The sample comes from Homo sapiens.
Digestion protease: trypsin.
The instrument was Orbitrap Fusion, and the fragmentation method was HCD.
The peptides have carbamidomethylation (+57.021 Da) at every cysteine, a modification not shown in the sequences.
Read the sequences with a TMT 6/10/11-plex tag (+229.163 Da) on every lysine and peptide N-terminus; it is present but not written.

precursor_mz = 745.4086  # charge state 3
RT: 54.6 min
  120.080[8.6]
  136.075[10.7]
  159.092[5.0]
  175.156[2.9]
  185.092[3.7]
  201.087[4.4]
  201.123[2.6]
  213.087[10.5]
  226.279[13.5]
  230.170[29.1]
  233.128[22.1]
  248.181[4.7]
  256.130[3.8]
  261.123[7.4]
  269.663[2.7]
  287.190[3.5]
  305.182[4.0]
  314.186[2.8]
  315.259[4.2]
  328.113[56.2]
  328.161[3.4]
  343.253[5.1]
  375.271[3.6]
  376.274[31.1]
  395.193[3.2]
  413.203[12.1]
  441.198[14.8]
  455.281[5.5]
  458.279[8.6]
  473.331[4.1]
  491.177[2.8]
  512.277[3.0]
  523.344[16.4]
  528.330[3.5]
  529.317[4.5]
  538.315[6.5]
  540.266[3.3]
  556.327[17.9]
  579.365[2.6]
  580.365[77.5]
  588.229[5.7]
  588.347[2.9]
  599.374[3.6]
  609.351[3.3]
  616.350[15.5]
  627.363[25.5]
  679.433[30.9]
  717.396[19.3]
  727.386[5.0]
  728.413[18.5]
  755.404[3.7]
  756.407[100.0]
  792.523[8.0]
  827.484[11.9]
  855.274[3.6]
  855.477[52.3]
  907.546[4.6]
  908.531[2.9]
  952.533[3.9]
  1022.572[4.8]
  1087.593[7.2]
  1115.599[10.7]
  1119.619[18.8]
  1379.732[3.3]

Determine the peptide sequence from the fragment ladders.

The precursor at m/z 745.4086, charge 3+, has a neutral mass of 2233.204 Da.

Series: y; read from: C-terminus; start: water plus a proton (19.018):
y1 376.274: +357.256 = K(+229.16)
y2 523.344: +147.070 = F
y3 580.365: +57.021 = G
y4 679.433: +99.068 = V
y5 792.523: +113.090 = L/I
y6 907.546: +115.023 = D
y7 1022.572: +115.026 = D
y8 1119.619: +97.047 = P
y10 1379.732: +260.113 = tentatively L/I + M(+15.99), or P + Y, order unknown
From the end of the y ladder to the whole peptide (MH+): 854.48 = a stretch that the mass alone does not identify

Start at 1.007 (a proton) and follow the b series from the N-terminus:
b1 287.190: +286.183 = G with the terminal +229.16
b3 455.281: +168.091 = tentatively A + P, order unknown
b4 556.327: +101.046 = T
b5 627.363: +71.036 = A
b6 756.407: +129.044 = E
b7 855.477: +99.070 = V
b8 952.533: +97.056 = P
b9 1115.599: +163.066 = Y

What the steps support is G{168.091}TAEVPYPDDLVGFK; they leave the rest open. Each L may be isoleucine.

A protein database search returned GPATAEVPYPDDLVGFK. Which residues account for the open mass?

168.091: PA, 168.090 by calculation
Its calculated mass is 2233.204 Da, and the precursor gives 2233.204.

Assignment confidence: 99%
Peak labels: 376.274 [y1], 523.344 [y2], 580.365 [y3], 679.433 [y4], 792.523 [y5], 907.546 [y6], 1022.572 [y7], 1119.619 [y8], 1379.732 [y10], 287.190 [b1], 455.281 [b3], 556.327 [b4], 627.363 [b5], 756.407 [b6], 855.477 [b7], 952.533 [b8], 1115.599 [b9], 538.315 [b4-H2O], 609.351 [b5-H2O], 528.330 [a4], 599.374 [a5], 728.413 [a6], 827.484 [a7], 1087.593 [a9], 185.092 [internal-PD-CO], 201.087 [internal-AE], 213.087 [internal-PD], 233.128 [internal-PY-CO], 261.123 [internal-PY], 328.113 [internal-PDD], 441.198 [internal-PDDL], 491.177 [internal-YPDD], 540.266 [internal-PDDLV], 588.229 [internal-PYPDD], 120.080 [imm F], 136.075 [imm Y], 230.170 [whole tag]